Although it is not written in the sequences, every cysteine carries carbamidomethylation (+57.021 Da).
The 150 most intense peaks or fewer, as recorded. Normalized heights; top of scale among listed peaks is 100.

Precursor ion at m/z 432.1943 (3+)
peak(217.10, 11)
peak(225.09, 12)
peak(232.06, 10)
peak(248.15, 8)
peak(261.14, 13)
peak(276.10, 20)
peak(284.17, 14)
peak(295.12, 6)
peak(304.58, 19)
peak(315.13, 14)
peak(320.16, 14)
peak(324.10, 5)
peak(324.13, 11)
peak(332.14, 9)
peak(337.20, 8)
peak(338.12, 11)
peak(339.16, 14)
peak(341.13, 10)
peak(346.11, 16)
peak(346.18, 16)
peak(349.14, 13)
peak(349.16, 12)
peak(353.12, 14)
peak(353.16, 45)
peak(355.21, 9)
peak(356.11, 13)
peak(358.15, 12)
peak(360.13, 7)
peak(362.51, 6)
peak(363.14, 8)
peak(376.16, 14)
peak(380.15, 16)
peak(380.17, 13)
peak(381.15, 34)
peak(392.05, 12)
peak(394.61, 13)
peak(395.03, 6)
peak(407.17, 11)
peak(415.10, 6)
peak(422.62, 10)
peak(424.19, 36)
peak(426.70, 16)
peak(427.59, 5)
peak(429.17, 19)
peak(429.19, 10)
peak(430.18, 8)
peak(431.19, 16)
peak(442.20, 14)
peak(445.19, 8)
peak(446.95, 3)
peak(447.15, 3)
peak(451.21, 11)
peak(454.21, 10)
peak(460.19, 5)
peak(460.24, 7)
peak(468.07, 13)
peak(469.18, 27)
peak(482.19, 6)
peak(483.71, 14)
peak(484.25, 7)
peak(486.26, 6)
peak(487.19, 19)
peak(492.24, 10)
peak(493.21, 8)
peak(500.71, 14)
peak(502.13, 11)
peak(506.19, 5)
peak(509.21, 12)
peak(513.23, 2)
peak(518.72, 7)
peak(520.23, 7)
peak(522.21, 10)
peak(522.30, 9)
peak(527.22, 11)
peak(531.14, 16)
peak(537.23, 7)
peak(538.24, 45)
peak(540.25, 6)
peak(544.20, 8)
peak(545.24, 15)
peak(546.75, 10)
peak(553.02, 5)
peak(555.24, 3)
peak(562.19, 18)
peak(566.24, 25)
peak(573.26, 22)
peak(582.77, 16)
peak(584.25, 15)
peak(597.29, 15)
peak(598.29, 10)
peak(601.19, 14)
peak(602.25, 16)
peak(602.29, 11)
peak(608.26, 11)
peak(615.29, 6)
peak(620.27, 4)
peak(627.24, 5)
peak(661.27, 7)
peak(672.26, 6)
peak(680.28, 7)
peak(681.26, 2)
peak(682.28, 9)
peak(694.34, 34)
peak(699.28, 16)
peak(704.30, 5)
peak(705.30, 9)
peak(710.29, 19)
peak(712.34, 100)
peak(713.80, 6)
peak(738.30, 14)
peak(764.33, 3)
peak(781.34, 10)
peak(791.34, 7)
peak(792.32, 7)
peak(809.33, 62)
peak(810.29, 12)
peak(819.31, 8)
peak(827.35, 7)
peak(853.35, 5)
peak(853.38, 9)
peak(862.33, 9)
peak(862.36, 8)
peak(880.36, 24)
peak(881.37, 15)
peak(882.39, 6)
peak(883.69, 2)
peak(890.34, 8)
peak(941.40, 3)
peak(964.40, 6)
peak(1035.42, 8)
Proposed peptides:
#1 MAGADHPMEAHK (confidence 0.99)
Chemical formula: C53H83N17O17S2
Mass error: +1.3 ppm
Cleavages seen: 6 of 11
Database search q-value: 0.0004
Protein: Enoyl-CoA hydratase (CCNA_00996, A0A0H3C8D1)
Protein positions: 232-243
Observed mass: 1293.561 Da
Fragment assignments: y2 +HK = 284.17; y3 +A = 355.21; y4 +E = 484.25; y5 +M = 615.29; y6 +P = 712.34; y10²⁺ = 546.75; b7 = 680.28; y5-H2O = 597.29; y6-H2O = 694.34; y10-NH3²⁺ = 538.24; y11-H2O²⁺ = 573.26; y5-H2O+i = 598.29

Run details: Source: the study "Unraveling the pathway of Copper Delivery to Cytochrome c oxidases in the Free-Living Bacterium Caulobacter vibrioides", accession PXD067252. The origin of the sample is Caulobacter vibrioides NA1000. The digesting enzyme was trypsin. Recorded on timsTOF Pro.